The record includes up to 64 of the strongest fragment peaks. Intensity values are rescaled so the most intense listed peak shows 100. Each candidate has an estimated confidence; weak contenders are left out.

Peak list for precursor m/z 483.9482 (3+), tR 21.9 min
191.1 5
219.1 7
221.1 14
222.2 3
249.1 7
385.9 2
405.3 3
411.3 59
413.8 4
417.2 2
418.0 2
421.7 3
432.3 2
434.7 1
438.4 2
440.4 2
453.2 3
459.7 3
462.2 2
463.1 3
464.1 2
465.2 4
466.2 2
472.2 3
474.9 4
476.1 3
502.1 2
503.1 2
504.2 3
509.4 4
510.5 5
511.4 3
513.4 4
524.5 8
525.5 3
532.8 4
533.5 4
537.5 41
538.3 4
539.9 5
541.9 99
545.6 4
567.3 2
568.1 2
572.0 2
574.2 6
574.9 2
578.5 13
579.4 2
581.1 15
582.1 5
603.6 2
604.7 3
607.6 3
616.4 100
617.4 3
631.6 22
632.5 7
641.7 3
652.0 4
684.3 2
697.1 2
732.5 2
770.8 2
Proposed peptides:
1. FAPLHNPGALATIK - very likely
PTMs: none; Calculated mass: 1448.8140 Da; Mass error: +6.1 ppm; Share of listed intensity explained: 32%; Bonds covered: 3 of 13; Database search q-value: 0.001; Protein: Acetate kinase (ackA, Q4A9I0); Position in protein: 118-131; Organism: Mesomycoplasma hyopneumoniae
Assigned peaks:
616.4  y6+
411.3  y12+++ or b4-H2O+
219.1  b2+
191.1  a2+
617.4  y6+ M+1
385.9  y8++

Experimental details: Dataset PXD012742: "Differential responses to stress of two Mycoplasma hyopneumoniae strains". Species listed for the study: Mesomycoplasma hyopneumoniae J and Mesomycoplasma hyopneumoniae 7448. Conditions of this sample: strain: 7448; treatment: control (no stress). Protease for the digest: trypsin. Measured on LTQ Orbitrap Elite (CID). Fragment tolerance: 0.5 m/z.